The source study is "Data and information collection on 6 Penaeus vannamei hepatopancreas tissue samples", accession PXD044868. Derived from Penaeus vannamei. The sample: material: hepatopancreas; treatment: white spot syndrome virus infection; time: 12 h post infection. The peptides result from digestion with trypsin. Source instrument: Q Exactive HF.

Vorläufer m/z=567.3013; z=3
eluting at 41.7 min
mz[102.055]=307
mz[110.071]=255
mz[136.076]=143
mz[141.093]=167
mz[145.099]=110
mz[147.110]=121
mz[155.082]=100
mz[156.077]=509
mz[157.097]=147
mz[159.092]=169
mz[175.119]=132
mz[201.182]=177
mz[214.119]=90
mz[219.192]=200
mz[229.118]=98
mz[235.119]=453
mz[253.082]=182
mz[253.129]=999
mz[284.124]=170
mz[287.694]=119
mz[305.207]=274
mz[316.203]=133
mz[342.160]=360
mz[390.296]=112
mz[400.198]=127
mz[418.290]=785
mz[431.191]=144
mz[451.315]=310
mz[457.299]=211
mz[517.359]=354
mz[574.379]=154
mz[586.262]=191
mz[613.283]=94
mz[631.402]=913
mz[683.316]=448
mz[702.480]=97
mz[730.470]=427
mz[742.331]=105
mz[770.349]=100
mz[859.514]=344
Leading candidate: [iTRAQ8plex]-IVGGVEASPGEFPH [0.99]
Elemental formula: C70[13C]7H118N19[15N]O23
Monoisotopic mass: 1698.8884 Da
Share of listed intensity explained: 74%
Bonds covered: 12 of 13
Source protein: Trypsin 3 (C7M84_020195, A0A3R7PD60)
Taxon: Penaeus vannamei
Order not fixed by the main ion series: G10-E11
Fragment ions:
y2: 253.129
b4: 631.402
b1: 418.290
y1: 156.077
y2-H2O: 235.119
y6: 683.316
b5: 730.470
y6^2+: 342.160
b2: 517.359
b6: 859.514
immonium E: 102.055
immonium H: 110.071
y5: 586.262
int(PGE): 284.124
b3: 574.379
int(VG): 157.097
int(PGEF): 431.191
y3: 400.198
a1: 390.296
y7: 770.349
int(PG): 155.082
int(VE): 229.118
a5: 702.480
int(VGG): 214.119